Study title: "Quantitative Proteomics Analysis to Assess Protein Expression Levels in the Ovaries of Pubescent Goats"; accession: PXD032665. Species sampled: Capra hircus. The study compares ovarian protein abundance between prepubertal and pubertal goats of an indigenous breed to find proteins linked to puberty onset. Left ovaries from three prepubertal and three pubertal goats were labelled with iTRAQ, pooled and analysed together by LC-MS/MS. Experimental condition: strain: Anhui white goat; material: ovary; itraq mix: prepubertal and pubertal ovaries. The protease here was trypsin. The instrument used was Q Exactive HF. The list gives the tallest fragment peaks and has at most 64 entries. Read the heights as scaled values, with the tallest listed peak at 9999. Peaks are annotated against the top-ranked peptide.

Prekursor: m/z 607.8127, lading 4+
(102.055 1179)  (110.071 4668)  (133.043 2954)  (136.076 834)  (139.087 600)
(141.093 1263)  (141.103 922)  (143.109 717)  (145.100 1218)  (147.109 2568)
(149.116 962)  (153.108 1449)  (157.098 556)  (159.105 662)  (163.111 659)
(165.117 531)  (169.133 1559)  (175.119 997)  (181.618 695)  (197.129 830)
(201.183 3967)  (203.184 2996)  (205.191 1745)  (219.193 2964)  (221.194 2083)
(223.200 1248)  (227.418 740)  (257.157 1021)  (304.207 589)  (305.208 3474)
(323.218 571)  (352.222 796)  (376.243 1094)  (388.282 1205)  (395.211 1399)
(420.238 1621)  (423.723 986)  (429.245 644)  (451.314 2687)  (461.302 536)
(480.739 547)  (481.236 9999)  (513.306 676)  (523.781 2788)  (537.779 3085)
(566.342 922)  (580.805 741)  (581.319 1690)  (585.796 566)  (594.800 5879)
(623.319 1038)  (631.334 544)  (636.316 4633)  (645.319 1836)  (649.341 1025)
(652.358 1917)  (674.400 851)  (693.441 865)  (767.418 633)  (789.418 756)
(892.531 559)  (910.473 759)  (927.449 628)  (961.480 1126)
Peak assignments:
y_2 +K[iTRAQ8plex]D	566.34
y_4 +NS	767.42
y_5 +C[Carbamidomethyl]	927.45
b_2 +[iTRAQ8plex]-FE	581.32
b_3 +A	652.36
b_4 +H	789.42
b_4(2+)	395.21
b_5(2+) +G	423.72
b_6(2+) +D	481.24
b_7(2+) +I	537.78
b_8(2+) +N	594.80
b_9(2+) +T	645.32
b_8-H2O(2+)	585.80
b_9-H2O(2+)	636.32
imm(E)	102.06
imm(H)	110.07
imm(C(cam))	133.04
Likeliest peptide: [iTRAQ8plex]-FEAHGDINTIVC[Carbamidomethyl]NSK[iTRAQ8plex]D
P(correct): 0.99
Other possibilities: -
Chemical formula: C90[13C]14H166N28[15N]2O34S | Calculated mass: 2427.2314 Da | Precursor error: -4.0 ppm | Share of listed intensity explained: 43% | Bonds covered: 11 of 15 | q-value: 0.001 | Neutral mass: 2427.222 Da | Termini: one end was not made by the enzyme | Residues whose order the peaks leave open: F1-E2, I10-V11, N13-S14, K15-D16